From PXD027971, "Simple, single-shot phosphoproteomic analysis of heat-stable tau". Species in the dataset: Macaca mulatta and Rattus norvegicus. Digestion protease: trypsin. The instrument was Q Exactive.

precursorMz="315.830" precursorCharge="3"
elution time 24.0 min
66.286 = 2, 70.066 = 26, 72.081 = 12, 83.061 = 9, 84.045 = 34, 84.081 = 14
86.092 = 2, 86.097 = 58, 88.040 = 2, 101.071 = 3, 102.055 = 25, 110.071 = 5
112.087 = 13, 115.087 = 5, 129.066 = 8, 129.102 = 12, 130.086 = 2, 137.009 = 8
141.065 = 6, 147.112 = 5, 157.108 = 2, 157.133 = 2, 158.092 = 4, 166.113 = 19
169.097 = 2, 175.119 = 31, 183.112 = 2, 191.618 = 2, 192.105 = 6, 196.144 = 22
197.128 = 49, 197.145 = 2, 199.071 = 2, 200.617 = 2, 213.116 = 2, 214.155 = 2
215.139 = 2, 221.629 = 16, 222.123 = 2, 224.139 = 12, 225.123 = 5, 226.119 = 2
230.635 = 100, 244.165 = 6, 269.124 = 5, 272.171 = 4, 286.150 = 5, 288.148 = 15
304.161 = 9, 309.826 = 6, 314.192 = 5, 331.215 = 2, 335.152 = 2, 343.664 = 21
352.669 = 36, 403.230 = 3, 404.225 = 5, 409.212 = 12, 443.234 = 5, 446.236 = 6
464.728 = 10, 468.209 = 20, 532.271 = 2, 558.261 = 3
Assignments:
y1 +R 175.12
y2^2+ +R 166.11
y3^2+ +E 230.64
y4^2+ +D 288.15
y5^2+ +E 352.67
y6^2+ +L 409.21
y1-18 157.11
y1-17 158.09
y2-17 314.19
y3-17 443.23
y3-18^2+ 221.63
y3-17^2+ 222.12
y4-17 558.26
y5-18^2+ 343.66
b2-18 224.14
b2-17 225.12
b4-18 468.21
a1 101.07
a2 214.16
p-18^3+ 309.83
int(ER) 286.15
imm. E-18 84.05
imm. L/I 86.10
imm. D 88.04
imm. E 102.06
imm. R-17 112.09
Leading candidate: QLEDERR
Certainty: 0.99
Modifications: none | Monoisotopic mass: 944.4676 Da | Explained intensity: 63% | Bond coverage: 6 of 6